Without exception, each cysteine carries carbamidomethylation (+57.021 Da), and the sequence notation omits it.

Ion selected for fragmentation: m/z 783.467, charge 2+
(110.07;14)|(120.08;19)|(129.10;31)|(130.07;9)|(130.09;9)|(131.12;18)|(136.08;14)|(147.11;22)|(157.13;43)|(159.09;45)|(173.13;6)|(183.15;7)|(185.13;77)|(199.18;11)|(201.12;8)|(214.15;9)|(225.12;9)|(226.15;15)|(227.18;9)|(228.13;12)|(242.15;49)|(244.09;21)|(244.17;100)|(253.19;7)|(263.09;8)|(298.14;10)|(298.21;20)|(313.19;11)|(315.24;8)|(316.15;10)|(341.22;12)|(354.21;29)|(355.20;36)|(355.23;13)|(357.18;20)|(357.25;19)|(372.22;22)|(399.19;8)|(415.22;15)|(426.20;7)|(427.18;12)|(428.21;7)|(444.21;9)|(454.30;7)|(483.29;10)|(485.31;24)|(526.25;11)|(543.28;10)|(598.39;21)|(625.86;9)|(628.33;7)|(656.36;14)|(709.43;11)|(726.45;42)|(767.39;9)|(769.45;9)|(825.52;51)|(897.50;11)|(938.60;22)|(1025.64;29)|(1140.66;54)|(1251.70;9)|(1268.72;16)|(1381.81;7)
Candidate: LALQDSLVQILQPK
Confidence: confident
Molecular formula: C71H124N18O21
Explained intensity: 78%
Backbone bonds with an ion: 12 of 13
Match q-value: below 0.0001
From protein: SRP receptor subunit alpha (srpra, A0A8C4EMB8)
Location: 405-418
Precursor neutral mass: 1564.919 Da
Explained peaks: 129.10 -> y1-H2O, 130.09 -> y1-NH3, 147.11 -> y1, 157.13 -> a2, 173.13 -> int. SL-CO, 185.13 -> b2, 199.18 -> int. IL-CO, 201.12 -> int. SL, 214.15 -> int. LQ-CO, 226.15 -> y2-H2O, 227.18 -> int. IL, 228.13 -> int. VQ, 242.15 -> int. LQ, 244.09 -> int. QD, 244.17 -> y2, 298.14 -> int. DSL-H2O, 298.21 -> b3, 313.19 -> int. ALQ, 316.15 -> int. DSL, 341.22 -> int. LVQ, 354.21 -> y3-H2O, 355.20 -> y3-NH3, 355.23 -> int. QIL, 357.18 -> int. LQD, 372.22 -> y3, 415.22 -> int. DSLV, 428.21 -> int. ALQD, 444.21 -> int. LQDS, 454.30 -> int. LVQI, 483.29 -> int. QILQ, 485.31 -> y4, 598.39 -> y5, 625.86 -> y11-H2O^2+, 628.33 -> b6, 709.43 -> y6-NH3, 726.45 -> y6, 825.52 -> y7, 938.60 -> y8, 1025.64 -> y9, 1140.66 -> y10, 1251.70 -> y11-NH3, 1268.72 -> y11, 1381.81 -> y12

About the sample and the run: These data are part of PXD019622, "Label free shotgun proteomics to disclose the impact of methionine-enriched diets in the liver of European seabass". Material from Dicentrarchus labrax was analysed. Sample conditions: material: liver; time: 85 days of feeding. Protease for the digest: trypsin. Measured on Q Exactive.